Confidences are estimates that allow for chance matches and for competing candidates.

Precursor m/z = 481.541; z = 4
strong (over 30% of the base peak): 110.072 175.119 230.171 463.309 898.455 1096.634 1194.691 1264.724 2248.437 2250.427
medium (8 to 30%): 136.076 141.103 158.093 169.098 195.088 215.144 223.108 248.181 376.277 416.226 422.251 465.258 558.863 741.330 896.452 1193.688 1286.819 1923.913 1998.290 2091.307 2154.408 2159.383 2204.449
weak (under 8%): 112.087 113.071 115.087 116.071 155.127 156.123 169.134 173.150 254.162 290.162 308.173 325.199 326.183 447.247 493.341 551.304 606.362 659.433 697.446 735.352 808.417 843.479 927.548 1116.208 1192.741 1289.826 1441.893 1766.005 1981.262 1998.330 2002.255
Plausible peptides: {"APPRPAK(+229.16)TTDPVSK(+229.16)": "80%"}
Measured neutral mass: 1922.135 Da
Fragment ions: 112.087 (imm. R-NH3), 141.103 (a2), 169.098 (b2), 230.171 (whole tag), 325.199 (int RPA), 376.277 (y1), 422.251 (b4), 463.309 (y2), 659.433 (y4), 843.479 (int PAK(+229.16)TTD), 1264.724 (b10)

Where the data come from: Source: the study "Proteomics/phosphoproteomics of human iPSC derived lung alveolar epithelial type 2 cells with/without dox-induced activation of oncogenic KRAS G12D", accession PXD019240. Sample from Homo sapiens. The sample: strain: iPSC line with NKX2-1 GFP and SFTPC tdTomato reporters; material: iPSC-derived alveolar epithelial type 2 cells; genotype: doxycycline-inducible KRAS G12D in AAVS1; extract: whole proteome; tmt mix: doxycycline vs vehicle. Peptides were produced with trypsin as the protease. Spectra were acquired on Q Exactive HF-X. Note that fragments of known charge are reported as if singly charged.